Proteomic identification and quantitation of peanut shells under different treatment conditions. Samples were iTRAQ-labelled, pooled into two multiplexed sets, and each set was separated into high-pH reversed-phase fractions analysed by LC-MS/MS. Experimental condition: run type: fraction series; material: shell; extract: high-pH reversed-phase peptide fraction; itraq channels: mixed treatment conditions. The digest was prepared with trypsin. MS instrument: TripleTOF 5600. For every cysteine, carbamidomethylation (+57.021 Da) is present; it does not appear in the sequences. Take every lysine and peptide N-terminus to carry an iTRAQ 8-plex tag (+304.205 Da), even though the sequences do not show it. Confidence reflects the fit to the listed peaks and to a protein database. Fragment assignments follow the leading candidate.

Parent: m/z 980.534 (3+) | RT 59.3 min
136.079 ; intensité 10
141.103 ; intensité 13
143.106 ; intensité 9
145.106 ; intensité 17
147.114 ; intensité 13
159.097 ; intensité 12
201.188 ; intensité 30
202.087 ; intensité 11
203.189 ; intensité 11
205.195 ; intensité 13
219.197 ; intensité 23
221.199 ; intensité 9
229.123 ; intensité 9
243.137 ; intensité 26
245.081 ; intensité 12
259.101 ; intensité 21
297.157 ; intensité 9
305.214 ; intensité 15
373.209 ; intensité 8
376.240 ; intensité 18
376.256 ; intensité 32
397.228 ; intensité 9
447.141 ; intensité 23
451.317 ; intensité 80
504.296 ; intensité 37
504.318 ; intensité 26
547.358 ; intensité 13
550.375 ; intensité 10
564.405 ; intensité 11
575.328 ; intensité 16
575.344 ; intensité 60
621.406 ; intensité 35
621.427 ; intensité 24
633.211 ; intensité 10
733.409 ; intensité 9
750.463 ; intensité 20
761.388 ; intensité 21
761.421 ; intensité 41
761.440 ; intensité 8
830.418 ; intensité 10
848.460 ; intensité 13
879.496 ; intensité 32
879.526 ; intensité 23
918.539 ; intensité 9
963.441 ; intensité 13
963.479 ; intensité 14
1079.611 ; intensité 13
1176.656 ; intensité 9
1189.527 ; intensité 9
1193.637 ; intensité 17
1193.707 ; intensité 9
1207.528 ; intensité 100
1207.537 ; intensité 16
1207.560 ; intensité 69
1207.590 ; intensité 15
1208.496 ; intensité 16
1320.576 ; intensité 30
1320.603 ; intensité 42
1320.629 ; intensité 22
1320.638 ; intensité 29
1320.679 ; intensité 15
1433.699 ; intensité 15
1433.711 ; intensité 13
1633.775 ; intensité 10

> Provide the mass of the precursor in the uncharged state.
2938.580 Da, i.e. (m/z − 1.00728) × 3.

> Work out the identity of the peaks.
[(305.214, "intact tag"), (376.256, "b_1"), (451.317, "y_1"), (504.318, "b_2"), (547.358, "a_3"), (564.405, "y_2"), (575.344, "b_3"), (621.427, "y_3"), (750.463, "y_4"), (761.421, "b_4"), (848.460, "b_5"), (879.496, "y_5"), (963.479, "b_6"), (1079.611, "y_7"), (1176.656, "y_8-17"), (1189.527, "b_8-18"), (1207.560, "b_8"), (1320.638, "b_9"), (1433.711, "b_10"), (1633.775, "b_12")]

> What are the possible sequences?
AQAWSDEDLLEALNSLEEGLK (prob. 99%)

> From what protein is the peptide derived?
V-type proton ATPase subunit H (Ahy_B01g052559, A0A445APS4), residues 322 to 342; the same sequence is also encoded elsewhere (other genes: 1).